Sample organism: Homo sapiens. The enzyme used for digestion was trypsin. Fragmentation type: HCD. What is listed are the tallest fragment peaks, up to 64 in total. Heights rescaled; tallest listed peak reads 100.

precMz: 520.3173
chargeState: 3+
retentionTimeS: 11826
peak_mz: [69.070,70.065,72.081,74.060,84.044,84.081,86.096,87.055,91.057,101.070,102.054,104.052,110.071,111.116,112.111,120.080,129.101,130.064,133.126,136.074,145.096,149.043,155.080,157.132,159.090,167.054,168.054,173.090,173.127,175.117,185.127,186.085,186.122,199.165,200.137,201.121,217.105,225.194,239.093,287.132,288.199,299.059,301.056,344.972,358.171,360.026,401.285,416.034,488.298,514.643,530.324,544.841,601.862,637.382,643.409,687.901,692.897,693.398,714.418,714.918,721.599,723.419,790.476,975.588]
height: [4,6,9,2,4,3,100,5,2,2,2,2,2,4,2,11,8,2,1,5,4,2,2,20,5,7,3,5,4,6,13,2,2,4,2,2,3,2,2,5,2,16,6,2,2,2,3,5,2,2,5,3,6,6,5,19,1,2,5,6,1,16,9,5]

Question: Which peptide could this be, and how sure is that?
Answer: IATANLGKFLELLR (secure, 99%)

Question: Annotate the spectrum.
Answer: L/I immonium 86.096, a2 157.132, y12++ 687.901, y13++ 723.419, b2 185.127, F immonium 120.080, y6 790.476, y1 175.117, y10++ 601.862, y13-H2O++ iso1 714.918, y11++ 637.382, int(TAN) 287.132, y13-H2O++ 714.418, int(AT) 173.090, y4 530.324, y5 643.409, N immonium 87.055, y8 975.588, E-H2O immonium 84.044, int(AT-CO) 145.096, K-NH3 immonium 84.081, y3 401.285, y9++ 544.841, T immonium 74.060, E immonium 102.054, int(AN) 186.085, y8++ 488.298, int(GK) 186.122, int(AT-H2O) 155.080, int(ATAN) 358.171, y2 288.199

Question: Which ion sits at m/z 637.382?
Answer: m/z 637.382 = y11++; the last 11 residues (ANLGKFLELLR), charge 2+.